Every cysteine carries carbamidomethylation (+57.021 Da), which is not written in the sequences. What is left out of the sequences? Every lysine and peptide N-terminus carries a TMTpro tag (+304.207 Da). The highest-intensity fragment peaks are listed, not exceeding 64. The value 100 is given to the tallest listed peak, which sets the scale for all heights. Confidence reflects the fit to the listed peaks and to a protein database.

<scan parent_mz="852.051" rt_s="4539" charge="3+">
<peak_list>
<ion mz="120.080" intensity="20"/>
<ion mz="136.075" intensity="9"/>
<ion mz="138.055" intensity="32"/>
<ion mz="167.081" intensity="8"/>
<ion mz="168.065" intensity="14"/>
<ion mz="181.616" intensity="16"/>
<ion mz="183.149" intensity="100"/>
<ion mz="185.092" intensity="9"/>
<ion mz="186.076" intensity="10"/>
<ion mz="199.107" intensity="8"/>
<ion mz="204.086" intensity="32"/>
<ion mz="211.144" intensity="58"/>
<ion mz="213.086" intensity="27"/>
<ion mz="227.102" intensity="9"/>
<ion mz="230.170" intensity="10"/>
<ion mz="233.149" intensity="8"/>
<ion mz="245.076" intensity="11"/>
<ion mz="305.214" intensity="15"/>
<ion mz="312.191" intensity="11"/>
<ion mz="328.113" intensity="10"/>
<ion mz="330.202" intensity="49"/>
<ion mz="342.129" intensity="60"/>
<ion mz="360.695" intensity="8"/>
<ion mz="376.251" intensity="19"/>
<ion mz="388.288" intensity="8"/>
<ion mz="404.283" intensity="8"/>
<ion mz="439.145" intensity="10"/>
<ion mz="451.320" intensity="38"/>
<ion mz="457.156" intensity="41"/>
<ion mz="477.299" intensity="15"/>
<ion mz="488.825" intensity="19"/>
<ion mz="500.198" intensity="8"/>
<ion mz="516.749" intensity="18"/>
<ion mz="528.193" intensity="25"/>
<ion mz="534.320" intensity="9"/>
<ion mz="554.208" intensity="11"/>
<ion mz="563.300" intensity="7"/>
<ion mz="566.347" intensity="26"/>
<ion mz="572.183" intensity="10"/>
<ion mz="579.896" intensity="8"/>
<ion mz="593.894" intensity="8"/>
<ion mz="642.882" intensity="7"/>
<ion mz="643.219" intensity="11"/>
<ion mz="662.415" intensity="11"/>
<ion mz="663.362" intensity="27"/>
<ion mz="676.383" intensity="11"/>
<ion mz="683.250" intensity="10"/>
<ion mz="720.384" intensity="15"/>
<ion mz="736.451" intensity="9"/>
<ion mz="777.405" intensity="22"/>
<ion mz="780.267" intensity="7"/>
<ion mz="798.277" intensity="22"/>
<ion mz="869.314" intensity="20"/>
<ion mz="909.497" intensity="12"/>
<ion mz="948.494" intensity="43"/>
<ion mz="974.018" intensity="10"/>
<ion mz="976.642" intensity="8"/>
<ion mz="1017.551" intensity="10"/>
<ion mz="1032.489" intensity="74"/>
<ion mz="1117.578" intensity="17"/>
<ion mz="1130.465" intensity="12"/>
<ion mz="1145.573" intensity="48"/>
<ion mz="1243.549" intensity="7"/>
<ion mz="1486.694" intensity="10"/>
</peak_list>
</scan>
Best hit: ATGEGGAS(+79.97)DLPEDPDEDAIPIT (0.99)
PTMs: phosphorylation on S8 | Monoisotopic mass: 2553.1332 Da | Backbone bonds with an ion: 10 of 21 | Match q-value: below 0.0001 | From protein: E3 ubiquitin-protein ligase RNF113A (RNF113A, O15541) | Organism: Homo sapiens
Fragment annotation: {"b9-H3PO4": 1032.489, "internal PED": 342.129, "y3": 330.202, "b10-H3PO4": 1145.573, "internal EDPD": 457.156, "b4": 663.362, "internal PDEDA": 528.193, "b6": 777.405, "b1": 376.251, "whole tag": 305.214, "b2": 477.299, "b5": 720.384, "b9": 1130.465, "y3-H2O": 312.191, "internal PEDPD": 554.208, "internal PEDPDE": 683.250, "b13-H3PO4": 1486.694, "internal DPD": 328.113, "b3": 534.320, "y2": 233.149, "b10": 1243.549}

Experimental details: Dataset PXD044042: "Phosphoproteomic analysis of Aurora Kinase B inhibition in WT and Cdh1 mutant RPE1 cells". Species of origin: Homo sapiens. Recorded for this sample: strain: RPE1; material: cells; tmt mix: wild type and Cdh1 mutant, barasertib and untreated. Protease used: trypsin. Note that the data were acquired on Orbitrap Eclipse with HCD fragmentation.